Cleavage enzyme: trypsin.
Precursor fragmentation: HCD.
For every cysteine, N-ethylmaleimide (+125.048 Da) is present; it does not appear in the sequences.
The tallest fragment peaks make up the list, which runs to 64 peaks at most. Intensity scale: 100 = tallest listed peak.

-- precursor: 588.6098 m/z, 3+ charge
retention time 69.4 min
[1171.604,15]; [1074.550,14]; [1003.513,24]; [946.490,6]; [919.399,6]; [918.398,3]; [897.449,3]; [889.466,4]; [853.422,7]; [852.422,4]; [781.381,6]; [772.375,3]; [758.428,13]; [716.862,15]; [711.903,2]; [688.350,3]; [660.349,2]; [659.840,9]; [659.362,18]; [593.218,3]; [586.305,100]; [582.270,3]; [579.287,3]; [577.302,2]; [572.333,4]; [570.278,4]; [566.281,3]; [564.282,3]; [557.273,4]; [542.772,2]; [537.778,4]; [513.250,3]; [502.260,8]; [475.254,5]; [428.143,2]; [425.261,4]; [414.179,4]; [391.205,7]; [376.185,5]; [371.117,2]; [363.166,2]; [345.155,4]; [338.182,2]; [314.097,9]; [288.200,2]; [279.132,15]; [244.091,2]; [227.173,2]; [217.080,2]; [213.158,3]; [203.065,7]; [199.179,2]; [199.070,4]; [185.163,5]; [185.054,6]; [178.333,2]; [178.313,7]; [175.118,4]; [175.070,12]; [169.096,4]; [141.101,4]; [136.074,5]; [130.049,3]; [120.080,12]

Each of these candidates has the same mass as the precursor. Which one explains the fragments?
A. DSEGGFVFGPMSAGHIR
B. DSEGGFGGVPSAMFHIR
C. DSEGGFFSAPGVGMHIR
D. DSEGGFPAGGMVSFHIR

Pick D, DSEGGFPAGGMVSFHIR. Number of matched b and y ions: 11 for A, 12 for B, 11 for C and 20 for D.

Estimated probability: 99%
Identified fragments: 586.31 y11++, 1003.51 y9, 659.36 y5, 716.86 y14++, 1171.60 y11, 1074.55 y10, 758.43 y6, 120.08 Imm-F, 175.07 a2, 314.10 b3-H2O, 659.84 y12++, 502.26 y9++, 203.07 b2, 946.49 y8, 781.38 y15++, 185.05 b2-H2O, 889.47 y7, 169.10 int. PA, 199.07 int. SE-H2O, 537.78 y10++, 141.10 int. PA-CO, 414.18 int. PAGGM, 425.26 y3, 175.12 y1, 572.33 y4, 688.35 y13++, 513.25 int. PAGGMV, 593.22 b6, 772.38 y15-H2O++, 371.12 b4-H2O, 577.30 y11-H2O++, 428.14 b5-H2O, 217.08 int. SE, 288.20 y2, 244.09 int. EGG